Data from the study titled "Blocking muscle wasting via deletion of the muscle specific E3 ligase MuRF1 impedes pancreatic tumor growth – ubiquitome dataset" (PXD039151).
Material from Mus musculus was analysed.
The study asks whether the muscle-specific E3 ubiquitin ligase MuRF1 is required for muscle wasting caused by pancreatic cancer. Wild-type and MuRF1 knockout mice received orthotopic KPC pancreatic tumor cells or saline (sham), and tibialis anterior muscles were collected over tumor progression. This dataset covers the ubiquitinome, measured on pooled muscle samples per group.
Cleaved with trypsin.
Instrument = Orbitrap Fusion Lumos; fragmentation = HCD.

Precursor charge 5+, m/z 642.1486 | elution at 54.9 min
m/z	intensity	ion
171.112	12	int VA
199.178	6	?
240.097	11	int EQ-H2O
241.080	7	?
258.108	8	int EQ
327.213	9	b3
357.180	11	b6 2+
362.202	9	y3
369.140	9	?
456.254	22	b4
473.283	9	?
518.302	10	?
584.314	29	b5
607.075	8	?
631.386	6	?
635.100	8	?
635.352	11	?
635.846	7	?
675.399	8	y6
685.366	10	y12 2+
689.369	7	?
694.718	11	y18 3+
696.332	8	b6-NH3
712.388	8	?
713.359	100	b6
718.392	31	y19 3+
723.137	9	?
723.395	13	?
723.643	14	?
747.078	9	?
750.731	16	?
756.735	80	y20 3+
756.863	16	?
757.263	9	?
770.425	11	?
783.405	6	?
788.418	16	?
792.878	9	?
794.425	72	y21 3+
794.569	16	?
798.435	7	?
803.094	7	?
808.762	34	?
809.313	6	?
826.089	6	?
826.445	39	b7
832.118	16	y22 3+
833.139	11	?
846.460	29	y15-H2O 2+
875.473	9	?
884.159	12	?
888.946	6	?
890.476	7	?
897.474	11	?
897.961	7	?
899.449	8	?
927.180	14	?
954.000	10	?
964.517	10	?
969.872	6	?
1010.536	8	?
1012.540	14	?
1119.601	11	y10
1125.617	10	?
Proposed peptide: RVAEQELLDASERVQLLHTQNTSLINTK (high, 90%)
Elemental formula: C136H232N42O47 | Monoisotopic mass: 3205.7055 Da | Mass error: +0.3 ppm | Matched intensity: 54% | Backbone bonds with an ion: 12 of 27 | Organism: Mus musculus | Observed mass: 3205.707 Da | Order not shown by the fragments: R1-A3, S11-L16, L17-H18, T19-T22, S23-I25, N26-K28